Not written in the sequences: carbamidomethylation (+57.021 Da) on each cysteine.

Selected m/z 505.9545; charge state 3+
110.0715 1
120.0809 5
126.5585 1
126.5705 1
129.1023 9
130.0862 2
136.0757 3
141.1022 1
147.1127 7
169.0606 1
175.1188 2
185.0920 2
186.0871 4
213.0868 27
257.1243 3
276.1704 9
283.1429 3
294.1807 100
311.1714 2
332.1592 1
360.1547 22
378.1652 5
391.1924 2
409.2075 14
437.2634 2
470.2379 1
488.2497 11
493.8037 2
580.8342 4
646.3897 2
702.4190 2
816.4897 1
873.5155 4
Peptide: ANAVSSLGGITELKR (0.90)
Chemical formula: C64H114N20O22 | Mass error: +0.0 ppm | Backbone bonds with an ion: 8 of 14 | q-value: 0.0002 | Taxon: Psylliodes chrysocephalus | Neutral mass: 1514.842 Da
Ion assignments: 175.12 -> y1 +R, 646.39 -> y5, 816.49 -> y7 +GI, 873.52 -> y8 +G, 437.26 -> y8^2, 493.80 -> y9^2 +L, 580.83 -> y11^2 +SS, 186.09 -> b2 +AN, 257.12 -> b3 +A, 169.06 -> b2-NH3

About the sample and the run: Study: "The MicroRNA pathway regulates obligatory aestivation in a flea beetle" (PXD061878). organism=Psylliodes chrysocephalus. Sample details: material: whole body, adult females (pool of 4). Digest: trypsin. Instrument and fragmentation method: Q Exactive, HCD.